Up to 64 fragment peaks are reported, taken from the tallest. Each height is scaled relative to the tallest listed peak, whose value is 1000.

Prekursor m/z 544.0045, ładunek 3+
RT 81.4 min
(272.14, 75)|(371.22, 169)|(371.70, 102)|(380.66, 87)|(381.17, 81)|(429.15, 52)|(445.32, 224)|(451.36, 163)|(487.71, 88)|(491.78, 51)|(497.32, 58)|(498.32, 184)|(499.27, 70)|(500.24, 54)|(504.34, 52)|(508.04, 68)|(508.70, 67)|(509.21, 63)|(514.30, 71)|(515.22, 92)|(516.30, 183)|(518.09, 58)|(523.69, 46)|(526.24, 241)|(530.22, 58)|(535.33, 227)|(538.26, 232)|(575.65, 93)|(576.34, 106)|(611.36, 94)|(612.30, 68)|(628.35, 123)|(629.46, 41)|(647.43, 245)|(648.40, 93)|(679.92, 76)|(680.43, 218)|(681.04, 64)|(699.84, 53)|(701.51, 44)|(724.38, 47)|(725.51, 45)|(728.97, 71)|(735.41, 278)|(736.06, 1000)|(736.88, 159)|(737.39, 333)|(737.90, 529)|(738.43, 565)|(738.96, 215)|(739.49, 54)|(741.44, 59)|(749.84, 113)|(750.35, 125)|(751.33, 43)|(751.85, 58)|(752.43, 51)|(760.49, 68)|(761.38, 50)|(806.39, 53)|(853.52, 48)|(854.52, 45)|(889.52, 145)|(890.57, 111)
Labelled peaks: y2 (272.14) | y6++ (371.22) | b6++ or b2-H2O (445.32) | y4-H2O (497.32) | y4-NH3 (498.32) | y4-NH3 M+1 (499.27) | y4 (515.22) | prec-H2O+++ (538.26) | b3 (576.34) | y5-NH3 (611.36) | y5 (628.35) | b4 (647.43) | b4 M+1 (648.40) | b10++ (679.92) | y6 (741.44) | b5 (760.49) | b6 (889.52)
Best match: [TMTpro]-ASIAIELLSRPR
ID confidence: very strong, 99%
Formula: C66[13C]7H129N19[15N]2O20
Theoretical neutral mass: 1628.9898 Da
Explained intensity: 25%
Bonds covered: 7 of 11
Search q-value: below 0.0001
From protein: ABC transporter ATP-binding protein (KY5_0638, A0A291Q2E8)
Position in protein: 146-157
Taxon: Streptomyces formicae
Order not fixed by the main ion series: A1-I3, S9-R10, P11-R12

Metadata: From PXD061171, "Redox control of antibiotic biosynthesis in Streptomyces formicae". Sample from Streptomyces formicae. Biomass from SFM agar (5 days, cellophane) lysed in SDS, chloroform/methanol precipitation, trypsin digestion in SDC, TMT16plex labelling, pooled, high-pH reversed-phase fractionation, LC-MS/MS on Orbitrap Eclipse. The protein sample was treated with trypsin for digestion. Fragmentation: CID; instrument: Orbitrap Eclipse. MS2 resolution: low (0.5 m/z tolerance).